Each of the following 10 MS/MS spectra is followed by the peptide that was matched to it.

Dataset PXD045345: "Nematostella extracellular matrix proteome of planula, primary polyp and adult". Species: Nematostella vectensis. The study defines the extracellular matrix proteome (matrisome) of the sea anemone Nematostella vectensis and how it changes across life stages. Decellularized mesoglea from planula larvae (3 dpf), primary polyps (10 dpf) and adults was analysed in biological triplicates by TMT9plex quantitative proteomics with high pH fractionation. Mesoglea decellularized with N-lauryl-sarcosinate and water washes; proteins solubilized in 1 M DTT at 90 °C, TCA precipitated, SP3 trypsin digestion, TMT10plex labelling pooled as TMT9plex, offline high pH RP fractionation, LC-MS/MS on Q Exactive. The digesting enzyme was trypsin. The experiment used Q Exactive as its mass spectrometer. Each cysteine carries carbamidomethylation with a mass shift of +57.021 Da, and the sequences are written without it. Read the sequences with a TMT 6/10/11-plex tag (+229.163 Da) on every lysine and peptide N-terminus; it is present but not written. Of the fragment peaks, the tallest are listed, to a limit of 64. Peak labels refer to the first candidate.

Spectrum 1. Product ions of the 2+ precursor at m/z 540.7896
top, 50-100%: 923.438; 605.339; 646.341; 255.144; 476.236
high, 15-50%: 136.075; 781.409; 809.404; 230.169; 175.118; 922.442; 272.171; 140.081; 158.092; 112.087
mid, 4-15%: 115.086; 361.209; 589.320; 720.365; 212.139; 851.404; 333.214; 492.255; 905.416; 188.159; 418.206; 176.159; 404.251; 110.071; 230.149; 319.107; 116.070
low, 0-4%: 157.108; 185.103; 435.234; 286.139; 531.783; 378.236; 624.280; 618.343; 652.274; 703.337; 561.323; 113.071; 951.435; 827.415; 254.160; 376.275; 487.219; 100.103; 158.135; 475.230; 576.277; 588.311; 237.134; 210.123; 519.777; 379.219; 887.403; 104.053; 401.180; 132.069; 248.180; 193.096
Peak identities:
175.118	y1+ +R
272.171	y2+ +P
435.234	y3+ +Y
492.255	y4+ +G
605.339	y5+ +L
720.365	y6+ +D
361.209	b1+ +M
476.236	b2+ +D
589.320	b3+ +L
646.341	b4+ +G
809.404	b5+ +Y
157.108	y1-H2O+
158.092	y1-NH3+
254.160	y2-H2O+
255.144	y2-NH3+
418.206	y3-NH3+
475.230	y4-NH3+
588.311	y5-NH3+
703.337	y6-NH3+
333.214	a1+
561.323	a3+
618.343	a4+
781.409	a5+
531.783	precursor-H2O++
286.139	DLG internal
104.053	M immonium
112.087	R-NH3 immonium
136.075	Y immonium
230.169	whole tag
Shortlist:
1) MDLGYPR, probability 0.99
Molecular formula: C45[13C]4H78N11[15N]O13S
Precursor mass error: +0.9 ppm
Neutral mass: 1079.565 Da

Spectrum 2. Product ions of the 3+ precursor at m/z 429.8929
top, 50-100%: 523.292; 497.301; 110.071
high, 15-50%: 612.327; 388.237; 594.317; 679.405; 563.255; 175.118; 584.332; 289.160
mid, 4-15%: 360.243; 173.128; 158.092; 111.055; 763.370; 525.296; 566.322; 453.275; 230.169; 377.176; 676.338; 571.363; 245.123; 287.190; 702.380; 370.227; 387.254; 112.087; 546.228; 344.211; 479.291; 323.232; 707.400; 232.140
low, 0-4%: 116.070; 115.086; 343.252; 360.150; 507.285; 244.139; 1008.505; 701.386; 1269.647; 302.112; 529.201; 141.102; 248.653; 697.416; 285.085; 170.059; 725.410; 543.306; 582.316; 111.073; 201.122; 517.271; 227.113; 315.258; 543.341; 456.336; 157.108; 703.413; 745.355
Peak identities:
175.118	y1+ +R
377.176	y3+ +DS
563.255	y4+ +W
676.338	y5+ +L
763.370	y6+ +S
287.190	b1+ +G
388.237	b2+ +T
525.296	b3+ +H
612.327	b4+ +S
725.410	b5+ +L
157.108	y1-H2O+
158.092	y1-NH3+
244.139	y2-H2O+
245.123	y2-NH3+
360.150	y3-NH3+
546.228	y4-NH3+
745.355	y6-H2O+
370.227	b2-H2O+
507.285	b3-H2O+
594.317	b4-H2O+
707.400	b5-H2O+
1008.505	b7-H2O+
360.243	a2+
497.301	a3+
584.332	a4+
697.416	a5+
173.128	SL-CO internal
201.122	SL internal
302.112	WD internal
110.071	H immonium
112.087	R-NH3 immonium
230.169	whole tag
111.073	H immonium iso1
Shortlist:
1) GTHSLWDSR, probability 0.99
Molecular formula: C53[13C]4H87N16[15N]O17
Precursor mass error: -0.1 ppm
Neutral mass: 1286.657 Da

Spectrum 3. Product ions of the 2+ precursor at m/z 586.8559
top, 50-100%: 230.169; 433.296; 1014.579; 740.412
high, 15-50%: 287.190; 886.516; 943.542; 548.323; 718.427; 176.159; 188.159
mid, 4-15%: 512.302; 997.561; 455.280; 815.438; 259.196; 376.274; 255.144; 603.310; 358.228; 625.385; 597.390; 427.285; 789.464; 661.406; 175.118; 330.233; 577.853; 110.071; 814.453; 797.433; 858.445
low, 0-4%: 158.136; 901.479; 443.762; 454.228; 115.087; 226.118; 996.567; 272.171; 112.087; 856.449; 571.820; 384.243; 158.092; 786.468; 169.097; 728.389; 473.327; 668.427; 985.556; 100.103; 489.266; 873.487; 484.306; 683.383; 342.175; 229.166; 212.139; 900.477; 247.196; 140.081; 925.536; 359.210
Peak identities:
376.274	y1+ +K
433.296	y2+ +G
548.323	y3+ +D
661.406	y4+ +L
718.427	y5+ +G
789.464	y6+ +A
886.516	y7+ +P
443.762	y7++
287.190	b1+ +G
384.243	b2+ +P
455.280	b3+ +A
512.302	b4+ +G
625.385	b5+ +L
740.412	b6+ +D
797.433	b7+ +G
259.196	a1+
427.285	a3+
484.306	a4+
597.390	a5+
577.853	precursor-H2O++
169.097	PA internal
226.118	PAG internal
454.228	PAGLD internal
230.169	whole tag
Shortlist:
1) GPAGLDGK, probability 0.99
Molecular formula: C46[13C]8H91N11[15N]2O15
Precursor mass error: +0.5 ppm
Neutral mass: 1171.697 Da

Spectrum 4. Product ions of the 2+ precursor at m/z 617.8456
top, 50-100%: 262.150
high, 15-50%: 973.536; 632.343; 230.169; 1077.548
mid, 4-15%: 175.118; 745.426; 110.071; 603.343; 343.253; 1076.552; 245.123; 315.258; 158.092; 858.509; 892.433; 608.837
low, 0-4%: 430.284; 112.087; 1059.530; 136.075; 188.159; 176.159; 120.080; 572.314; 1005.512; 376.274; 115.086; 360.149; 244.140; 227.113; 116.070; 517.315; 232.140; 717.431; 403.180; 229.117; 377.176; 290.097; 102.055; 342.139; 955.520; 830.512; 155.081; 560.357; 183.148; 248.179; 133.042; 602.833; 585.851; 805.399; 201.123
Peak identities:
175.118	y1+ +R
262.150	y2+ +S
377.176	y3+ +D
603.343	y5+ +LL
805.399	y7+ +SD
892.433	y8+ +S
343.253	b1+ +L
430.284	b2+ +S
517.315	b3+ +S
632.343	b4+ +D
745.426	b5+ +L
858.509	b6+ +L
973.536	b7+ +D
158.092	y1-NH3+
244.140	y2-H2O+
245.123	y2-NH3+
360.149	y3-NH3+
955.520	b7-H2O+
315.258	a1+
717.431	a5+
830.512	a6+
608.837	precursor-H2O++
201.123	DL-CO internal
229.117	DL internal
290.097	SSD internal
403.180	SSDL internal
112.087	R-NH3 immonium
230.169	whole tag
Shortlist:
1) LSSDLLDSR, probability 0.99
Molecular formula: C49[13C]4H92N13[15N]O19
Precursor mass error: -0.1 ppm
Neutral mass: 1233.677 Da

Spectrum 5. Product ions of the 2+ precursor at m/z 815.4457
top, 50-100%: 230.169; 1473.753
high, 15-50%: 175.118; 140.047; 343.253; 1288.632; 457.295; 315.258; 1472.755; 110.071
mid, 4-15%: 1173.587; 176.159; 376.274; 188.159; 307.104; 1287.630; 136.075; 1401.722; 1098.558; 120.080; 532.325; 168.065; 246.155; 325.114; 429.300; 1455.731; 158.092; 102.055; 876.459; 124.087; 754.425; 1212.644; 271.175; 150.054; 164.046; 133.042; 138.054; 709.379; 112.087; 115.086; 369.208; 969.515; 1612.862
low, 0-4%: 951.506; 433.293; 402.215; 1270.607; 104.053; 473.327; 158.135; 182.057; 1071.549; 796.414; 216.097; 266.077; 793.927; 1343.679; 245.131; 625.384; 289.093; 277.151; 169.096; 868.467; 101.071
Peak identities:
175.118	y1+ +R
532.325	y4+ +LML
876.459	y7+ +NTE
1173.587	y10+ +PAE
1287.630	y11+ +N
343.253	b1+ +I
457.295	b2+ +N
625.384	b4+ +PA
754.425	b5+ +E
868.467	b6+ +N
969.515	b7+ +T
1098.558	b8+ +E
158.092	y1-NH3+
271.175	y2-NH3+
402.215	y3-NH3+
1270.607	y11-NH3+
951.506	b7-H2O+
315.258	a1+
429.300	a2+
102.055	E immonium
104.053	M immonium
112.087	R-NH3 immonium
230.169	whole tag
Shortlist:
1) INPAENTELMLR, probability 0.99
Molecular formula: C67[13C]4H121N18[15N]O22S
Precursor mass error: +0.6 ppm
Neutral mass: 1628.877 Da

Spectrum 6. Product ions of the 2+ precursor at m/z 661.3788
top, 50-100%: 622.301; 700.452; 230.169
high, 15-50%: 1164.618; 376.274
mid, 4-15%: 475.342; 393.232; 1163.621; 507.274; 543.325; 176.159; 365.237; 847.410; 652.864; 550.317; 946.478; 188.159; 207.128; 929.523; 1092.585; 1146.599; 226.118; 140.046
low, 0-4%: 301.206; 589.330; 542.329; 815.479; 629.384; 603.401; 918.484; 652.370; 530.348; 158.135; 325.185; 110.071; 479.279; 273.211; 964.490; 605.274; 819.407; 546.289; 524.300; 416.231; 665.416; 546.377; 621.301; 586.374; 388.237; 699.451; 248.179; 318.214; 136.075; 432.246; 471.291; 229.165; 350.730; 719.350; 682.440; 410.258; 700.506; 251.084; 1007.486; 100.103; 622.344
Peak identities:
376.274	y1+ +K
475.342	y2+ +V
603.401	y3+ +Q
700.452	y4+ +P
350.730	y4++
815.479	y5+ +D
929.523	y6+ +N
393.232	b1+ +Y
507.274	b2+ +N
622.301	b3+ +D
719.350	b4+ +P
847.410	b5+ +Q
946.478	b6+ +V
586.374	y3-NH3+
682.440	y4-H2O+
605.274	b3-NH3+
365.237	a1+
479.279	a2+
918.484	a6+
652.370	precursor-H2O++
652.864	precursor-NH3++
226.118	PQ internal
325.185	PQV internal
136.075	Y immonium
230.169	whole tag
Shortlist:
1) YNDPQVK, probability 0.99
Molecular formula: C54[13C]8H98N12[15N]2O17
Precursor mass error: -1.0 ppm
Neutral mass: 1320.743 Da

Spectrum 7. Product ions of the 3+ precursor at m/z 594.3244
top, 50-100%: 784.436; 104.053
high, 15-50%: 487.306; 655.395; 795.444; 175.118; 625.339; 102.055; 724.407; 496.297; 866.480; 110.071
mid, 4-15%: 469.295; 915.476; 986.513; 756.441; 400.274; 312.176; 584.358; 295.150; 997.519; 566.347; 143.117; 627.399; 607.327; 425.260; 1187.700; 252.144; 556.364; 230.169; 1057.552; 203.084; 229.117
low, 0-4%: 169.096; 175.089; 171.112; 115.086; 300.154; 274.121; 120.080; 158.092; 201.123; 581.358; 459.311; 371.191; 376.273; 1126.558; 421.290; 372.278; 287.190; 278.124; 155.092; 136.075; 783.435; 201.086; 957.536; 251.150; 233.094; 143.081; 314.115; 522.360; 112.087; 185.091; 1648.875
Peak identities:
175.118	y1+ +R
312.176	y2+ +H
425.260	y3+ +I
496.297	y4+ +A
625.339	y5+ +E
724.407	y6+ +V
795.444	y7+ +A
866.480	y8+ +A
997.519	y9+ +M
1126.558	y10+ +E
287.190	b1+ +G
400.274	b2+ +L
487.306	b3+ +S
584.358	b4+ +P
655.395	b5+ +A
784.436	b6+ +E
915.476	b7+ +M
986.513	b8+ +A
1057.552	b9+ +A
158.092	y1-NH3+
295.150	y2-NH3+
607.327	y5-H2O+
469.295	b3-H2O+
566.347	b4-H2O+
372.278	a2+
459.311	a3+
556.364	a4+
627.399	a5+
756.441	a6+
115.086	AA-CO internal
143.081	AA internal
143.117	AV-CO internal
169.096	PA internal
171.112	AV internal
175.089	MA-CO internal
185.091	SP internal
201.086	AE internal
201.123	LS internal
203.084	MA internal
229.117	VE internal
251.150	IH internal
274.121	MAA internal
300.154	AVE internal
371.191	AAVE internal
102.055	E immonium
104.053	M immonium
110.071	H immonium
112.087	R-NH3 immonium
230.169	whole tag
Shortlist:
1) GLSPAEMAAVEAIHR, probability 0.99
Molecular formula: C74[13C]4H130N21[15N]O23S
Precursor mass error: +0.5 ppm
Neutral mass: 1779.951 Da

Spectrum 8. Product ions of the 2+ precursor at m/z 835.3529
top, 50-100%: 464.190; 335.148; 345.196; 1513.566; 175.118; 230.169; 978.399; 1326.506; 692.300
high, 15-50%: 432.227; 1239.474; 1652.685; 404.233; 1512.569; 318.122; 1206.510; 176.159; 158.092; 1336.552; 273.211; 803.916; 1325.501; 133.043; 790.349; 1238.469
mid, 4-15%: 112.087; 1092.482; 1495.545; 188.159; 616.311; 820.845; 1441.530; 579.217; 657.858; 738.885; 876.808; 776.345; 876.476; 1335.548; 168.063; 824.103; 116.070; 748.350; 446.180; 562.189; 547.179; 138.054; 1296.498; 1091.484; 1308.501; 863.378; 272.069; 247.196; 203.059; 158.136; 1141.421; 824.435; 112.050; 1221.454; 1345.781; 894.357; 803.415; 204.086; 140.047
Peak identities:
175.118	y1+ +R
335.148	y2+ +C
464.190	y3+ +E
579.217	y4+ +D
692.300	y5+ +I
894.357	y7+ +SD
1141.421	y9+ +SC
1238.469	y10+ +P
1325.501	y11+ +S
345.196	b1+ +D
432.227	b2+ +S
616.311	b4+ +PS
776.345	b5+ +C
863.378	b6+ +S
978.399	b7+ +D
1091.484	b8+ +I
1206.510	b9+ +D
1335.548	b10+ +E
158.092	y1-NH3+
318.122	y2-NH3+
446.180	y3-H2O+
562.189	y4-NH3+
1221.454	y10-NH3+
404.233	a2+
748.350	a5+
547.179	PSCSD internal
112.087	R-NH3 immonium
133.043	C(cam) immonium
230.169	whole tag
Shortlist:
1) DSPSCSDIDECR, probability 0.99
Molecular formula: C61[13C]4H105N18[15N]O28S2
Precursor mass error: -0.6 ppm
Neutral mass: 1668.691 Da

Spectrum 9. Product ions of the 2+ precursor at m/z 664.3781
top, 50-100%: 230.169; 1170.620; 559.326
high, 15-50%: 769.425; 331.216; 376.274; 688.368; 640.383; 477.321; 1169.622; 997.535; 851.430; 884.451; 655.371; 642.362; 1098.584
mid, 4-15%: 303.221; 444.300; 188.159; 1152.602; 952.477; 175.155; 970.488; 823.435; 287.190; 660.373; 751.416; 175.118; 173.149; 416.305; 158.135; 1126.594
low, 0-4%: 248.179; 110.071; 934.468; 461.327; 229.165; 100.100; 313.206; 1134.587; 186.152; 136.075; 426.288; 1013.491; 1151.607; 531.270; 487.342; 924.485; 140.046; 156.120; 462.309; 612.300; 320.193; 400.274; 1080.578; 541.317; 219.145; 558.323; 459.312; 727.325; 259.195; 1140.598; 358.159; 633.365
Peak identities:
376.274	y1+ +K
477.321	y2+ +T
640.383	y3+ +Y
769.425	y4+ +E
884.451	y5+ +D
997.535	y6+ +L
331.216	b1+ +T
444.300	b2+ +L
559.326	b3+ +D
688.368	b4+ +E
851.430	b5+ +Y
952.477	b6+ +T
459.312	y2-H2O+
751.416	y4-H2O+
426.288	b2-H2O+
541.317	b3-H2O+
934.468	b6-H2O+
303.221	a1+
416.305	a2+
660.373	a4+
823.435	a5+
924.485	a6+
655.371	precursor-H2O++
358.159	LDE internal
136.075	Y immonium
230.169	whole tag
Shortlist:
1) TLDEYTK, probability 0.99
Molecular formula: C54[13C]8H100N10[15N]2O19
Precursor mass error: -1.5 ppm
Neutral mass: 1326.742 Da

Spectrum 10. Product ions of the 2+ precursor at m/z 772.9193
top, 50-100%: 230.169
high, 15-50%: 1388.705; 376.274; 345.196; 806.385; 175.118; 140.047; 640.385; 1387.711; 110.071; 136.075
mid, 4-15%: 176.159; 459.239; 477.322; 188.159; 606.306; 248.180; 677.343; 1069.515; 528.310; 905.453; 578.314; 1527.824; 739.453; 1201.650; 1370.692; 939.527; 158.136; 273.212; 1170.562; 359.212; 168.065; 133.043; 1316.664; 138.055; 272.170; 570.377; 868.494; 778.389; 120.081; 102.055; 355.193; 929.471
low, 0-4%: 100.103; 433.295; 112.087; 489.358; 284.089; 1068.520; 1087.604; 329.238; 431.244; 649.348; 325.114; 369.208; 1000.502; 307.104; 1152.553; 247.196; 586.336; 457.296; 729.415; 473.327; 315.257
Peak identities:
376.274	y1+ +K
477.322	y2+ +T
640.385	y3+ +Y
739.453	y4+ +V
868.494	y5+ +E
939.527	y6+ +A
345.196	b1+ +D
459.239	b2+ +N
606.306	b3+ +F
677.343	b4+ +A
806.385	b5+ +E
905.453	b6+ +V
1068.520	b7+ +Y
431.244	a2+
578.314	a3+
649.348	a4+
778.389	a5+
102.055	E immonium
120.081	F immonium
136.075	Y immonium
230.169	whole tag
Shortlist:
1) DNFAEVYTK, probability 0.99
Molecular formula: C65[13C]8H111N13[15N]2O21
Precursor mass error: -3.1 ppm
Neutral mass: 1543.824 Da